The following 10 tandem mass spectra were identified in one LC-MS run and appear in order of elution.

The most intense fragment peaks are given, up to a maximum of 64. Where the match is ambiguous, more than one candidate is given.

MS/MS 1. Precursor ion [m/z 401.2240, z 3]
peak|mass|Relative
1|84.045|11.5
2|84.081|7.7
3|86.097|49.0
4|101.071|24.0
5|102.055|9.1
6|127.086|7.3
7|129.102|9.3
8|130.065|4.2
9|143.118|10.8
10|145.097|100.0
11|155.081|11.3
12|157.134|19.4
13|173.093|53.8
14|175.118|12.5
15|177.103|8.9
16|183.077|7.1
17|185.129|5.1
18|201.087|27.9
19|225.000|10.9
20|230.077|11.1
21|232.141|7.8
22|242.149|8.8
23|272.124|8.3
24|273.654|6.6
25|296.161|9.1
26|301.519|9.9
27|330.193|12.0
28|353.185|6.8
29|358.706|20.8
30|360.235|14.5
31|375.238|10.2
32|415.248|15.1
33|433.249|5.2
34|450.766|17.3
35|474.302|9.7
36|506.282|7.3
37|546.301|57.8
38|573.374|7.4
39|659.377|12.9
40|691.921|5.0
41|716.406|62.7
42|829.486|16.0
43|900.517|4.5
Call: TAEALGLGEKGR
Probability correct: 99%
Next best: none
PTMs: none
Error: +3.3 ppm
Explained intensity: 80%
Cleavages seen: 9 of 11
Residues the ladder does not order: T1-A2, G8-E9
Labelled peaks: 84.045: immonium E-H2O; 84.081: immonium K-NH3; 86.097: immonium L/I; 102.055: immonium E; 145.097: a2+; 155.081: b2-H2O+; 157.134: int(AL-CO); 173.093: b2+; 175.118: y1+; 183.077: int(AE-H2O); 185.129: int(AL); 201.087: int(AE); 232.141: y2+; 242.149: int(ALG); 272.124: int(AEA); 273.654: y5++; 330.193: y6++; 358.706: y7++; 360.235: y3+; 415.248: y8++; 450.766: y9++; 506.282: y10-H2O++; 546.301: y5+; 659.377: y6+; 716.406: y7+; 829.486: y8+; 900.517: y9+

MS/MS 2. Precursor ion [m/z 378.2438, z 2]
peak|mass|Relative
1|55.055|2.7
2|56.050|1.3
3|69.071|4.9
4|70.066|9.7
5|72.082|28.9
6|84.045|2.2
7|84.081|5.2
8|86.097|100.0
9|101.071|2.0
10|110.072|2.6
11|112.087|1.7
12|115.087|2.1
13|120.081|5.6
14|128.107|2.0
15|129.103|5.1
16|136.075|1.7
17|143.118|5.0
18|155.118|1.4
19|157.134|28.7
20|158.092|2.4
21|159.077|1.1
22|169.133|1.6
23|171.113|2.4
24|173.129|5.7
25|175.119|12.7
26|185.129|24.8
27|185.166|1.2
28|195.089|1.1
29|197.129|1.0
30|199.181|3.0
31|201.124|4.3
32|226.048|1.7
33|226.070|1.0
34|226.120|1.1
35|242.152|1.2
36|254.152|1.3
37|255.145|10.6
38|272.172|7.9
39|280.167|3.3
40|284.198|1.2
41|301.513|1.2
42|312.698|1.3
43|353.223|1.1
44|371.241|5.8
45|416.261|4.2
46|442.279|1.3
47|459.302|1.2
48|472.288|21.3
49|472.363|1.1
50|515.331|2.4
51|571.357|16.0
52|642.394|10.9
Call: IAVTVPR
Probability correct: 99%
Next best: none
PTMs: none
Error: +3.9 ppm
Explained intensity: 82%
Cleavages seen: 6 of 6
Residues the ladder does not order: none
Labelled peaks: 70.066: immonium P; 72.082: immonium V; 86.097: immonium L/I; 112.087: immonium R-NH3; 143.118: int(AV-CO); 157.134: a2+; 158.092: y1-NH3+; 169.133: int(VP-CO); 171.113: int(AV); 173.129: int(VT-CO); 175.119: y1+; 185.129: b2+; 197.129: int(VP); 201.124: int(VT); 255.145: y2-NH3+; 272.172: y2+; 284.198: b3+; 312.698: y6-H2O++; 371.241: y3+; 472.288: y4+; 571.357: y5+; 642.394: y6+

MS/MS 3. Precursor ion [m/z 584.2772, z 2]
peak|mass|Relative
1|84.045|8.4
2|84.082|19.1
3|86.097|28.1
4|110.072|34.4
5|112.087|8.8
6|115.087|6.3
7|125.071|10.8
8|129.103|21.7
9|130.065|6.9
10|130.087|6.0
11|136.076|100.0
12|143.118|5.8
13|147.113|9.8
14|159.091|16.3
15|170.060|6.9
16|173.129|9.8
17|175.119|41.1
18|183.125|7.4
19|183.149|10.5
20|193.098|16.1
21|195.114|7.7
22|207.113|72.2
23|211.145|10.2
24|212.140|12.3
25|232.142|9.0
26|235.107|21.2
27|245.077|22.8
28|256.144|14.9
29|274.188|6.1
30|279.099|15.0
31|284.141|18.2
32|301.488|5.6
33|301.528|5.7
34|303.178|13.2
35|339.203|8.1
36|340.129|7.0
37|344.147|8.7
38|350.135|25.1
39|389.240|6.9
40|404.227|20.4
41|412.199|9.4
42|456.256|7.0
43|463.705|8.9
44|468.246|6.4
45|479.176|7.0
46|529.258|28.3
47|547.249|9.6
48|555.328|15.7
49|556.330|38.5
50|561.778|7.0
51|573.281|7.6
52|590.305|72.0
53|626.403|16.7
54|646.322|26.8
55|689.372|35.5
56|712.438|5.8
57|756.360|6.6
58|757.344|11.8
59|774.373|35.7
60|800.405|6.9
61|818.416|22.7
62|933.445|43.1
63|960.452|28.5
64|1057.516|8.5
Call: AYDEVWTAGR
Probability correct: 99%
Next best: none
PTMs: none
Error: +3.6 ppm
Explained intensity: 50%
Cleavages seen: 8 of 9
Residues the ladder does not order: A1-Y2
Labelled peaks: 84.045: immonium E-H2O; 112.087: immonium R-NH3; 136.076: immonium Y; 159.091: immonium W; 175.119: y1+; 207.113: a2+; 232.142: y2+; 235.107: b2+; 245.077: int(DE); 279.099: int(YD); 303.178: y3+; 344.147: int(DEV); 350.135: b3+; 404.227: y4+; 479.176: b4+; 573.281: y5-NH3+; 590.305: y5+; 689.372: y6+; 800.405: y7-H2O+; 818.416: y7+; 933.445: y8+

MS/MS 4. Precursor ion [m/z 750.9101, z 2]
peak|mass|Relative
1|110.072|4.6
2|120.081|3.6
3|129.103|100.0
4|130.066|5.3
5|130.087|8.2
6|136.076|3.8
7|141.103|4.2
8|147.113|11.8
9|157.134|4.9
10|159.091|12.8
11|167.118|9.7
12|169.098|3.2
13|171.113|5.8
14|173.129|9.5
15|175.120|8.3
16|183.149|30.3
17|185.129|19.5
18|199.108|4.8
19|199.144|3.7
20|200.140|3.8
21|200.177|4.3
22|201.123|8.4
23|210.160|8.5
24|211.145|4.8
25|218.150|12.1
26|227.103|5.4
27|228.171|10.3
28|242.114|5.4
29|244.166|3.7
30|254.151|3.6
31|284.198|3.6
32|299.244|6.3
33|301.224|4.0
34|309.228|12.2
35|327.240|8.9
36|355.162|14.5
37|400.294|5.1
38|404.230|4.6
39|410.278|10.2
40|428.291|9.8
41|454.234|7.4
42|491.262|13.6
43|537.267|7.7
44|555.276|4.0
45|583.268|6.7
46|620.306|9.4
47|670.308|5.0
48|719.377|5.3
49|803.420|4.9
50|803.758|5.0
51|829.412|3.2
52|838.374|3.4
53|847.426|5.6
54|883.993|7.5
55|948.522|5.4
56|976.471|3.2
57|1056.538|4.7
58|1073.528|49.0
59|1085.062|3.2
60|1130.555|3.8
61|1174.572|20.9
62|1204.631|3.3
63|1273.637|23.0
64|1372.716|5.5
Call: KVVTPEQVESWAK
Probability correct: 99%
Next best: none
PTMs: none
Error: +4.8 ppm
Explained intensity: 71%
Cleavages seen: 12 of 12
Residues the ladder does not order: none
Labelled peaks: 129.103: y1-H2O+; 130.087: y1-NH3+; 147.113: y1+; 159.091: immonium W; 171.113: int(TP-CO); 199.108: int(TP); 199.144: int(VV); 200.140: y2-H2O+; 200.177: a2+; 201.123: y2-NH3+; 210.160: b2-H2O+; 211.145: b2-NH3+; 218.150: y2+; 227.103: int(PE); 228.171: b2+; 299.244: a3+; 309.228: b3-H2O+; 327.240: b3+; 355.162: int(PEQ); 400.294: a4+; 404.230: y3+; 410.278: b4-H2O+; 428.291: b4+; 454.234: int(PEQV); 491.262: y4+; 537.267: y9++; 620.306: y5+; 670.308: int(PEQVES); 719.377: y6+; 829.412: y7-H2O+; 847.426: y7+; 976.471: y8+; 1073.528: y9+; 1174.572: y10+; 1273.637: y11+; 1372.716: y12+

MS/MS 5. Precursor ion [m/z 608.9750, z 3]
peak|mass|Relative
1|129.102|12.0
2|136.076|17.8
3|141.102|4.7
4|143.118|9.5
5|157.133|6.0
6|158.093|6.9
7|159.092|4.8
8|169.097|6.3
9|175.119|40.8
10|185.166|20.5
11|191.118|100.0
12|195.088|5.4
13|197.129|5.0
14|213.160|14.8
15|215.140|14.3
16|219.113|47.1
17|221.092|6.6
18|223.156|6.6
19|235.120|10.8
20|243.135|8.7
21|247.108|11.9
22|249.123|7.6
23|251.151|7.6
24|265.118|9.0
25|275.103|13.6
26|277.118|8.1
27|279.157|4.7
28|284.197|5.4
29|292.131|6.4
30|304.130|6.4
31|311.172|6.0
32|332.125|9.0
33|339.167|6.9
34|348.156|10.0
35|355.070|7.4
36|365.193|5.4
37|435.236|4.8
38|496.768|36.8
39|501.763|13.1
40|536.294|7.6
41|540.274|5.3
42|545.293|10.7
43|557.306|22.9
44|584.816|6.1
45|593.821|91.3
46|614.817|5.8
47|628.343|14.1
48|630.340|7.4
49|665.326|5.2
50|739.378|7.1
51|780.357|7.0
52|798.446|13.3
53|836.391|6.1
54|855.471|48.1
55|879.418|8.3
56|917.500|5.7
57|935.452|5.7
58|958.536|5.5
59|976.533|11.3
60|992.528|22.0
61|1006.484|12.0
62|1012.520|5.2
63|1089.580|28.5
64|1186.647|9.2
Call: AFEYGAPPHGGIAPGIDR
Probability correct: 99%
Next best: none
PTMs: none
Error: +4.2 ppm
Explained intensity: 67%
Cleavages seen: 10 of 17
Residues the ladder does not order: A1-F2, Y4-A6, G11-I12, P14-D17
Labelled peaks: 136.076: immonium Y; 141.102: int(AP-CO); 158.093: y1-NH3+; 169.097: int(AP); 175.119: y1+; 191.118: a2+; 195.088: int(HG); 219.113: b2+; 221.092: int(YG); 235.120: int(PH); 249.123: int(FE-CO); 277.118: int(FE); 279.157: y5++; 292.131: int(YGA); 348.156: b3+; 365.193: int(HGGI); 496.768: y10++; 536.294: y11-H2O++; 540.274: y5-NH3+; 545.293: y11++; 557.306: y5+; 584.816: y12-H2O++; 593.821: y12++; 628.343: y6+; 739.378: y15++; 798.446: y8+; 855.471: y9+; 992.528: y10+; 1089.580: y11+

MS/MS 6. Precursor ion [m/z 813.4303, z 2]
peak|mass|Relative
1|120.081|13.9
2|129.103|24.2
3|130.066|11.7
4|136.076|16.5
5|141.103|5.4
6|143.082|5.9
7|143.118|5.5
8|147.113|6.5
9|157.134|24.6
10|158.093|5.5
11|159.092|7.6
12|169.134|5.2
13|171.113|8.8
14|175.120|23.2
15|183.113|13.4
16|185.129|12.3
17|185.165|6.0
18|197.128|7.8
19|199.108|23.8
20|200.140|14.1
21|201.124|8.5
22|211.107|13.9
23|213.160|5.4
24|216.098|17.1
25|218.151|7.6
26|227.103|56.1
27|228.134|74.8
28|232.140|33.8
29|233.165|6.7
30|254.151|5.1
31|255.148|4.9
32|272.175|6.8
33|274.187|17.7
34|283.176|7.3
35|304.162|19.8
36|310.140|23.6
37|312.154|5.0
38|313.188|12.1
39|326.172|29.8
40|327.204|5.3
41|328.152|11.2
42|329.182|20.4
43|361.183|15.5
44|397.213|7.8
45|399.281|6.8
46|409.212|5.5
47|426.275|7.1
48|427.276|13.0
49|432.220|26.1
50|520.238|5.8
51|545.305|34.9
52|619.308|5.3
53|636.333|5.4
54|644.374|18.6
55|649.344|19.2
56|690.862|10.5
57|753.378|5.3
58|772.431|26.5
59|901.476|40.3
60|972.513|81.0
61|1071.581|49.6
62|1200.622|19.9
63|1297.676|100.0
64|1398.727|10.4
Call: INTPEVAEQVLAEGR
Probability correct: 99%
Next best: none
PTMs: none
Error: +2.5 ppm
Explained intensity: 76%
Cleavages seen: 13 of 14
Residues the ladder does not order: I1-N2
Labelled peaks: 143.118: int(VA-CO); 157.134: int(LA-CO); 158.093: y1-NH3+; 171.113: int(VA); 175.120: y1+; 185.129: int(LA); 185.165: int(VL-CO); 199.108: int(TP); 200.140: a2+; 211.107: b2-NH3+; 213.160: int(VL); 216.098: int(NT); 227.103: int(PE); 228.134: b2+; 232.140: y2+; 310.140: int(TPE-H2O); 312.154: b3-NH3+; 326.172: int(PEV); 328.152: int(TPE); 329.182: b3+; 361.183: y3+; 409.212: b4-NH3+; 432.220: y4+; 545.305: y5+; 636.333: b6-H2O+; 644.374: y6+; 649.344: y12++; 690.862: y13-H2O++; 772.431: y7+; 901.476: y8+; 972.513: y9+; 1071.581: y10+; 1200.622: y11+; 1297.676: y12+; 1398.727: y13+

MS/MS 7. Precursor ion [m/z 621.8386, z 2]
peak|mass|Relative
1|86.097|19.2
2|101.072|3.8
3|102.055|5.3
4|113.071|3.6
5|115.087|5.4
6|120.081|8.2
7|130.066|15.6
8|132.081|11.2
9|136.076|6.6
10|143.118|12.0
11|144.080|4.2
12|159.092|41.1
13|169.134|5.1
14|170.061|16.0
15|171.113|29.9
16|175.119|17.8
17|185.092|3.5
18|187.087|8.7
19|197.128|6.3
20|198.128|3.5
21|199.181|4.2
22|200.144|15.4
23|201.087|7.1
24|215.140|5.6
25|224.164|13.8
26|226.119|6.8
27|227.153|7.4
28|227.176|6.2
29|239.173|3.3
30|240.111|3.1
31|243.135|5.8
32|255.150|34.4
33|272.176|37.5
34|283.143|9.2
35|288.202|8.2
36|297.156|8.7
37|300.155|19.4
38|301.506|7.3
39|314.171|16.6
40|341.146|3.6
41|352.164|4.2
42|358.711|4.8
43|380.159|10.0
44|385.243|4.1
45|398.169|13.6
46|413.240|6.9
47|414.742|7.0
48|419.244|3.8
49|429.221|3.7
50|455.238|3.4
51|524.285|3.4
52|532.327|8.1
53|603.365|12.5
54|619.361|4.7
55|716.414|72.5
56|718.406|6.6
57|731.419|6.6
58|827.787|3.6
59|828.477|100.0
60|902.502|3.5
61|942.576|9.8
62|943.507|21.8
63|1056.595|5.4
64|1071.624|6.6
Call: WLDPQALMIR
Probability correct: 99%
Next best: none
PTMs: none
Error: +2.9 ppm
Explained intensity: 39%
Cleavages seen: 9 of 9
Residues the ladder does not order: none
Labelled peaks: 86.097: immonium L/I; 101.072: immonium Q; 159.092: immonium W; 175.119: y1+; 272.176: a2+; 288.202: y2+; 297.156: int(PQA); 341.146: int(DPQ); 414.742: y7++; 419.244: y3+; 532.327: y4+; 603.365: y5+; 731.419: y6+; 828.477: y7+; 943.507: y8+; 1056.595: y9+
Another precursor seems to contribute: VAELLPVMTLR/2 at m/z 621.37, with 171.113: b2+; 300.155: b3+; 413.240: b4+; 619.361: y5+; 716.414: y6+; 942.576: y8+; 1071.624: y9+

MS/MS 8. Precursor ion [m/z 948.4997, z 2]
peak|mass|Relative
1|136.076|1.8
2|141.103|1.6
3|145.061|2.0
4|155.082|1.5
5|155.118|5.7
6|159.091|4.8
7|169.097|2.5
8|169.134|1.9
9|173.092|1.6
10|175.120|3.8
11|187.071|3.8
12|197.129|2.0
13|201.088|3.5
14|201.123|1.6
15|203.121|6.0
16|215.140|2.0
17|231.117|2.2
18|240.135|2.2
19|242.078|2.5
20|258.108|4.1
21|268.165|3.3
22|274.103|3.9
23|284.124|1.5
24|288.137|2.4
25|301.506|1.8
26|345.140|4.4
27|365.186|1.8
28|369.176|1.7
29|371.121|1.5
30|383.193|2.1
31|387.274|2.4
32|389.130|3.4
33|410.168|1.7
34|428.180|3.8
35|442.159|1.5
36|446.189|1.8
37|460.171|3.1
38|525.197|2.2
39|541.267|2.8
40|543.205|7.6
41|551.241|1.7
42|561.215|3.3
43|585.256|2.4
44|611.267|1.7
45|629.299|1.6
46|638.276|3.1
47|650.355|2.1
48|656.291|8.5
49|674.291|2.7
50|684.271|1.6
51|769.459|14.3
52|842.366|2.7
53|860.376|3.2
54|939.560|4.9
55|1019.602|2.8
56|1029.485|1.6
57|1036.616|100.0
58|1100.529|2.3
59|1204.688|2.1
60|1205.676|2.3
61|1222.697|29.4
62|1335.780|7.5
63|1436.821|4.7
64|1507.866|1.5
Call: DSGEATLWPGLPVGEVIR
Probability correct: 99%
Next best: none
PTMs: none
Error: +3.1 ppm
Explained intensity: 80%
Cleavages seen: 9 of 17
Residues the ladder does not order: D1-E4, G10-L11, P12-E15, V16-I17
Labelled peaks: 145.061: int(SG); 155.082: int(PG); 159.091: immonium W; 169.134: int(PV-CO); 173.092: int(AT); 175.120: y1+; 187.071: int(GE); 197.129: int(PV); 201.088: int(EA); 215.140: int(TL); 242.078: b3-H2O+; 258.108: int(GEA); 268.165: int(PGL); 274.103: int(SGE); 345.140: int(SGEA); 371.121: b4-H2O+; 383.193: int(PVGE); 387.274: y3+; 389.130: b4+; 442.159: b5-H2O+; 460.171: b5+; 543.205: b6-H2O+; 561.215: b6+; 656.291: b7-H2O+; 674.291: b7+; 769.459: y7+; 842.366: b8-H2O+; 860.376: b8+; 939.560: y9+; 1019.602: y10-NH3+; 1036.616: y10+; 1204.688: y11-H2O+; 1205.676: y11-NH3+; 1222.697: y11+; 1335.780: y12+; 1436.821: y13+; 1507.866: y14+

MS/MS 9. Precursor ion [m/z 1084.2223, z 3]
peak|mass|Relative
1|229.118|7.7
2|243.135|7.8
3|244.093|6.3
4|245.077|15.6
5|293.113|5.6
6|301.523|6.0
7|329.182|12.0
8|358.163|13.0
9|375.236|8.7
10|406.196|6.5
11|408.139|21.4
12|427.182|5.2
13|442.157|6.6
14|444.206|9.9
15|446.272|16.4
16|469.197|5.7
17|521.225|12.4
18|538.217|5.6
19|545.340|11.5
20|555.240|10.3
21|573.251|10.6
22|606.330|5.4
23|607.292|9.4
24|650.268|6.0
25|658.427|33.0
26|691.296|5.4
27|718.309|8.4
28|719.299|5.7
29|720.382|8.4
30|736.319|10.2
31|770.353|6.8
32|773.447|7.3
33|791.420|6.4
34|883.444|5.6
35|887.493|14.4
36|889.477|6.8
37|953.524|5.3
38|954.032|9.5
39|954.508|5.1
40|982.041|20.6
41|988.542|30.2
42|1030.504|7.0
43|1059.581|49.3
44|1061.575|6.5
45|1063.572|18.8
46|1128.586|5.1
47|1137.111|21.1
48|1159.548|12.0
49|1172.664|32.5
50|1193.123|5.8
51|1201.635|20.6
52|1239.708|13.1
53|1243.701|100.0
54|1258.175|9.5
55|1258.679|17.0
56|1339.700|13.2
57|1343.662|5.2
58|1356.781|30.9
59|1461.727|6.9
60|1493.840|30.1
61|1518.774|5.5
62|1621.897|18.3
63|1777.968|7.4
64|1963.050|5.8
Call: SQIDEYLEFYGGAGVQHIALATNDIVATVR
Probability correct: 99%
Next best: none
PTMs: none
Error: +4.4 ppm
Explained intensity: 83%
Cleavages seen: 23 of 29
Residues the ladder does not order: S1-I3, G12-A13, G14-V15, T28-R30
Labelled peaks: 229.118: int(ID); 243.135: int(LE); 245.077: int(DE); 293.113: int(EY); 329.182: b3+; 358.163: int(IDE); 375.236: y3+; 406.196: int(EYL); 408.139: int(DEY); 427.182: b4-NH3+; 444.206: b4+; 446.272: y4+; 521.225: int(IDEY); 545.340: y5+; 555.240: b5-H2O+; 573.251: b5+; 658.427: y6+; 718.309: b6-H2O+; 719.299: b6-NH3+; 736.319: b6+; 773.447: y7+; 887.493: y8+; 953.524: y19++; 954.032: y19++ M+1; 982.041: y20++; 988.542: y9+; 1059.581: y10+; 1063.572: y21++; 1128.586: y22-NH3++; 1137.111: y22++; 1172.664: y11+; 1193.123: y23-NH3++; 1201.635: y23++; 1243.701: y12+; 1258.175: y24++; 1258.679: y24++ M+1; 1339.700: y25++; 1356.781: y13+; 1461.727: y27++; 1493.840: y14+; 1621.897: y15+; 1777.968: y17+; 1963.050: y20+

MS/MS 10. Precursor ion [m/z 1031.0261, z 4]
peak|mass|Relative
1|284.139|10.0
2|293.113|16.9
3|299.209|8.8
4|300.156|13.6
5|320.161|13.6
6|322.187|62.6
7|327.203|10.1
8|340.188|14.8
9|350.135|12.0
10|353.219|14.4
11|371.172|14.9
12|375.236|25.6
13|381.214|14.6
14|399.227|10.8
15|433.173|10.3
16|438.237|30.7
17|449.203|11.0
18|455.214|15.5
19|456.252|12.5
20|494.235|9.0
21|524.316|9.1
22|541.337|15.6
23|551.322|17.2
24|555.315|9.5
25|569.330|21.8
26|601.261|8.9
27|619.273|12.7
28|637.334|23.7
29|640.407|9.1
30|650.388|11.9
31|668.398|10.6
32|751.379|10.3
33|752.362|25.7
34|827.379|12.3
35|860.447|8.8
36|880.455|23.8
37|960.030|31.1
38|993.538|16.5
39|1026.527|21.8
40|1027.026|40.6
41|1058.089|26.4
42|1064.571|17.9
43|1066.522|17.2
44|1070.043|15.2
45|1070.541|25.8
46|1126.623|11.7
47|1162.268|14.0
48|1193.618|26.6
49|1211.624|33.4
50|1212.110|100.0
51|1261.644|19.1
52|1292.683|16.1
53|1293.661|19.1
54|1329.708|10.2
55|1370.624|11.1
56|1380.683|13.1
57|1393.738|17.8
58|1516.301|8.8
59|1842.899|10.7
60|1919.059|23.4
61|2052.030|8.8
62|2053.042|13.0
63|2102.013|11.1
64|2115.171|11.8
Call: VGYETSPLEDGSLDGYSVHPVPLTTLTVEALKDFDLSR
Probability correct: 90%
Next best: none
PTMs: none
Error: +5.4 ppm
Explained intensity: 39%
Cleavages seen: 15 of 37
Residues the ladder does not order: V1-Y3, T5-D14, G15-V18, P20-V21, P22-L26, F34-D35, L36-R38
Labelled peaks: 300.156: int(VEA); 320.161: b3+; 340.188: int(PLE); 350.135: int(GYE); 375.236: y3+; 399.227: int(TSPL); 449.203: b4+; 455.214: int(PLED); 619.273: b6-H2O+; 637.334: y5+; 752.362: y6+; 880.455: y7+; 960.030: y17++; 993.538: y8+; 1026.527: precursor-H2O++++; 1058.089: y19++; 1064.571: y9+; 1126.623: y20++; 1162.268: b33+++; 1193.618: y10+; 1292.683: y11+; 1329.708: y24++; 1393.738: y12+; 1919.059: y17+; 2115.171: y19+

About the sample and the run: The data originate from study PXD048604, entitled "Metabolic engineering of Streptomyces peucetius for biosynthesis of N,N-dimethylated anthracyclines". Sample organism: Streptomyces peucetius subsp. caesius. Peptides were produced with trypsin as the protease. Instrument and fragmentation method: Q Exactive HF, HCD.